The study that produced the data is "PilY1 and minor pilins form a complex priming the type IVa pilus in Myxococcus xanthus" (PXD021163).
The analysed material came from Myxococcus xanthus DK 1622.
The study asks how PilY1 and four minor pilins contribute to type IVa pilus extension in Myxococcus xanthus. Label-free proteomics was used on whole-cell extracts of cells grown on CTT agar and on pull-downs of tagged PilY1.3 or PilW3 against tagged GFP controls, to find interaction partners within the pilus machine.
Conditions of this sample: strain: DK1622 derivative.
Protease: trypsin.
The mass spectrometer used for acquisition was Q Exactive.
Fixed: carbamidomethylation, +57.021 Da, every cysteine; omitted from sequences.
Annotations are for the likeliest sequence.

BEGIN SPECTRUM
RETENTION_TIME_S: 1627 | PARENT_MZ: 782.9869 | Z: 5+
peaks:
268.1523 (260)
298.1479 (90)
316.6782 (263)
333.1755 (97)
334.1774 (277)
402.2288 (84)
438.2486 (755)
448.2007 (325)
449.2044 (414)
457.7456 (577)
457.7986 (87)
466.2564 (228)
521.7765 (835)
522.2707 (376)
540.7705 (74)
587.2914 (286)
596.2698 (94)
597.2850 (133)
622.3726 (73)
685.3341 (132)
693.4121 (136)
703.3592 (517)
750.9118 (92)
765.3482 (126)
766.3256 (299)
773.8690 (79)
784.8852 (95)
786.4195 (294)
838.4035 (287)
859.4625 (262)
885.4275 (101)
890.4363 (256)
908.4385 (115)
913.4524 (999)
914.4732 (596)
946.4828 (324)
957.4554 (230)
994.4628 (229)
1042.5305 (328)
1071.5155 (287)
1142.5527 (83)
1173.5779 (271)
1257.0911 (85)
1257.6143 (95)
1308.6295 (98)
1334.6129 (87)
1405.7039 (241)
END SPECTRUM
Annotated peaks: 268.15 b(5)++, 316.68 b(6)++, 438.25 b(4), 457.75 b(9)++, 521.78 b(10)++, 587.29 b(11)++, 597.29 int PQPHH, 703.36 y(13)++, 784.89 y(14)++, 786.42 b(8), 838.40 y(22)+++, 859.46 y(8), 885.43 b(16)++, 890.44 y(16)++, 913.45 y(24)+++, 914.47 b(9), 946.48 y(9), 1042.53 b(10), 1071.52 y(19)++, 1173.58 b(11), 1257.09 y(22)++, 1405.70 y(13)
Peptide call: RPPSPPPGQQMPQPHHPHQPNYPPQHSGSQVVVDR 0.90
Modifications: none | Molecular formula: C171H256N56O49S | Calculated monoisotopic mass: 3909.8982 Da | Precursor mass error: -0.0 ppm | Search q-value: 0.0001 | Protein match: DUF4476 domain-containing protein (MXAN_5530, Q1D100) | Species: Myxococcus xanthus | Residues the ladder does not order: R1-S4, P7-G8, P12-Q13, P14-H16, P17-Q19, P20-N21, P23-H26, G28-R35